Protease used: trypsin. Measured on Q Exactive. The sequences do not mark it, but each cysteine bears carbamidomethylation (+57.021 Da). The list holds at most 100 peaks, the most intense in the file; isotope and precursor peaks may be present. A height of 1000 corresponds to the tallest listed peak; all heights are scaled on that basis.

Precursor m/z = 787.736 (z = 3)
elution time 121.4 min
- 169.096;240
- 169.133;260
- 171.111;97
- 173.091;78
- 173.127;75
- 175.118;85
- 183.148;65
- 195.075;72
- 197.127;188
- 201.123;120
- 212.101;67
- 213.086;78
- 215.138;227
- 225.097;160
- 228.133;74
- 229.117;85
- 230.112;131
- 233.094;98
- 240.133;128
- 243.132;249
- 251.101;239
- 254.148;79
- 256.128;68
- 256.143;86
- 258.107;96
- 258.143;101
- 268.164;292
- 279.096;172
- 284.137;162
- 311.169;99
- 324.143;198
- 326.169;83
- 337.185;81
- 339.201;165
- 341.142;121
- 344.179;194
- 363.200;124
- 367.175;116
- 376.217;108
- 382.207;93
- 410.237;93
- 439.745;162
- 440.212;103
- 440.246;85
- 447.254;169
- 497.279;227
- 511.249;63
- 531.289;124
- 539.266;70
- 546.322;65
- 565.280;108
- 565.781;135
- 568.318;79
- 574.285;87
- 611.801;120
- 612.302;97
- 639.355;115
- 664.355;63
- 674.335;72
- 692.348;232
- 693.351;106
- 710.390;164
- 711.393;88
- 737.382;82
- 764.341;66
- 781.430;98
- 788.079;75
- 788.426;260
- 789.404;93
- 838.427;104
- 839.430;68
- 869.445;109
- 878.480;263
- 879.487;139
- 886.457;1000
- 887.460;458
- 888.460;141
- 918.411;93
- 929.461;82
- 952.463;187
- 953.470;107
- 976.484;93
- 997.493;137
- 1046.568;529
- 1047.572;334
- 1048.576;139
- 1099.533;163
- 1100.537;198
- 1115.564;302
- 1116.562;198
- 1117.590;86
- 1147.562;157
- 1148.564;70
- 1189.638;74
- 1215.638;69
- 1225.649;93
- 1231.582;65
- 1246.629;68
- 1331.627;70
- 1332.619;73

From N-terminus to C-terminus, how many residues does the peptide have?
A total of 21 residues.

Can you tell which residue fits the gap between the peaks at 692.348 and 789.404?
The residue matching the gap of 97.056 is proline (P), residue mass 97.053.

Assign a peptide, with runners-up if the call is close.
WHTGPLPWTAVTQPDQVATQK
ID confidence: 99%

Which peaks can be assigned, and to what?
256.128 TGP internal, 258.143 y2-NH3, 268.164 GPL internal, 324.143 b2, 341.142 QPD internal, 376.217 y3, 440.212 PDQV internal, 447.254 y4, 511.249 PDQVA internal, 546.322 y5, 565.280 b10-H2O^2, 565.781 b10-H2O^2 iso1, 574.285 b10^2, 664.355 a6, 692.348 b6, 693.351 b6 iso1, 789.404 b7, 886.457 y8, 887.460 y8 iso1, 888.460 y8 iso2, 997.493 y9-NH3, 1099.533 b20-NH3^2, 1115.564 y10, 1116.562 y10 iso1, 1147.562 b10, 1148.564 b10 iso1, 1246.629 b11

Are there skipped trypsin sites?
It has none.

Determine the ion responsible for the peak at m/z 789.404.
m/z 789.404 is identified as b7, representing the first 7 residues (WHTGPLP), charge 1+.